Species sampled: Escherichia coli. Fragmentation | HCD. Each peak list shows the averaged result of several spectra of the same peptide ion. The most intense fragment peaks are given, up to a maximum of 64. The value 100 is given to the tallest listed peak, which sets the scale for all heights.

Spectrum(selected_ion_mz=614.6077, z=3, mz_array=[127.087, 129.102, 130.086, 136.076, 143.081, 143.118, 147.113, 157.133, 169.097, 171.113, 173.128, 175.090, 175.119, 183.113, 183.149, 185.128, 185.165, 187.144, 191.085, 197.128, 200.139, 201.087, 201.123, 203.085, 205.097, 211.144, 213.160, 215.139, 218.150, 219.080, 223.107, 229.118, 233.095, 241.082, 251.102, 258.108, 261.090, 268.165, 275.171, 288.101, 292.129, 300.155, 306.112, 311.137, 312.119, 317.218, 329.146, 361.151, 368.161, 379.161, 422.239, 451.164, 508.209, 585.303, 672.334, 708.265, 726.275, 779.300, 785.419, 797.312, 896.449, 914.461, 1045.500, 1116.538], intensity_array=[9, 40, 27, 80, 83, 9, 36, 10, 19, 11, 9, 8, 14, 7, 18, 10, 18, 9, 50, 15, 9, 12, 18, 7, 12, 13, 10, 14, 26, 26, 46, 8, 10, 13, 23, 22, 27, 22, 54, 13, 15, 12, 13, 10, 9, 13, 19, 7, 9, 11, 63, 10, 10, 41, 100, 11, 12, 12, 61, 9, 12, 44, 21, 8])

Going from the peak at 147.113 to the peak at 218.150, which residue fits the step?
The interval measures 71.037 and matches alanine (A), residue mass 71.037.

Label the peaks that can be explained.
672.334 (y6), 136.076 (imm Y), 422.239 (y4), 785.419 (y7), 275.171 (y3), 191.085 (a2), 223.107 (internal-SY-CO), 914.461 (y8), 585.303 (y5), 129.102 (y1-H2O), 147.113 (y1), 130.086 (y1-NH3), 261.090 (internal-ME), 219.080 (b2), 218.150 (y2), 251.102 (internal-SY), 258.108 (internal-QE), 1045.500 (y9), 329.146 (internal-QEA), 201.123 (y2-NH3), 292.129 (internal-YQ), 288.101 (b3-H2O), 306.112 (b3), 896.449 (y8-H2O), 201.087 (internal-EA), 779.300 (b7-H2O), 726.275 (b6), 205.097 (internal-FG), 379.161 (internal-SYQ), 708.265 (b6-H2O), 233.095 (internal-ME-CO), 311.137 (internal-YF), 508.209 (internal-SYQE), 451.164 (b4-H2O), 368.161 (internal-YFG), 797.312 (b7), 200.139 (y2-H2O), 1116.538 (y10), 175.090 (internal-AM-CO), 203.085 (internal-AM), 361.151 (internal-SYQ-H2O)

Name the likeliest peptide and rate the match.
* SMSYQEAMELSYFGAK (confidence 99%)

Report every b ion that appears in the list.
b2, b3, b6 and b7.